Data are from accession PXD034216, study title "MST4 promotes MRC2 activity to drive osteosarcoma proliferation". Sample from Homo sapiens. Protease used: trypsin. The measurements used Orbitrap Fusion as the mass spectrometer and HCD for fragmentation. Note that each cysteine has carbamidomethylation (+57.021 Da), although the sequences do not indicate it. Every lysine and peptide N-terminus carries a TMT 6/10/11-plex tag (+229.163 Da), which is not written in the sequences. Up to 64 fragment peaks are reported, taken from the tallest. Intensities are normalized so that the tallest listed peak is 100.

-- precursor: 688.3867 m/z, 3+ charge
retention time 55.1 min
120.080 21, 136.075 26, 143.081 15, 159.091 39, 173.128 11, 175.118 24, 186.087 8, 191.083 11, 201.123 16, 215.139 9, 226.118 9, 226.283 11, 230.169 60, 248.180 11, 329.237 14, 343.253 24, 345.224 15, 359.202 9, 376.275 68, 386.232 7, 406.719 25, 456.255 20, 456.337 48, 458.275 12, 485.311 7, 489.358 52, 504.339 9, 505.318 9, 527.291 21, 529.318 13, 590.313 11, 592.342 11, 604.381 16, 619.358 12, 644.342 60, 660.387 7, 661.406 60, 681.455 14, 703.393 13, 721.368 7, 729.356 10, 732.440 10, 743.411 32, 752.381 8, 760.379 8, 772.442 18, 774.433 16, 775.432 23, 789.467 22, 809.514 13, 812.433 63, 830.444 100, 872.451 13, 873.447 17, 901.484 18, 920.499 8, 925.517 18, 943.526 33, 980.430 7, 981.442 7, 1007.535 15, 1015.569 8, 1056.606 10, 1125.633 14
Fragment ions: 376.28 (y(1)), 489.36 (y(2)), 604.38 (y(3)), 661.41 (y(4)), 789.47 (y(5)), 920.50 (y(6)), 1007.54 (y(7)), 329.24 (b(1)), 458.28 (b(2)), 529.32 (b(3)), 644.34 (b(4)), 743.41 (b(5)), 830.44 (b(6)), 943.53 (b(7)), 1056.61 (b(8)), 772.44 (y(5)-NH3), 386.23 (y(5)-H2O^2), 812.43 (b(6)-H2O), 925.52 (b(7)-H2O), 1125.63 (b(9)-H2O), 173.13 (internal-SL-CO), 186.09 (internal-QG), 201.12 (internal-SL), 230.17 (cleaved tag)
Top candidate: VEADVSLLSMQGDLK
Posterior probability: 99%
Not ruled out: none
PTMs: only the fixed ones | Formula: C84[13C]8H157N19[15N]2O29S | Mass error: -0.2 ppm | Bonds covered: 14 of 14 | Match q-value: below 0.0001 | From protein: Protein AHNAK2 (AHNAK2, Q8IVF2) | Protein's organism: Homo sapiens | Order taken from the database: none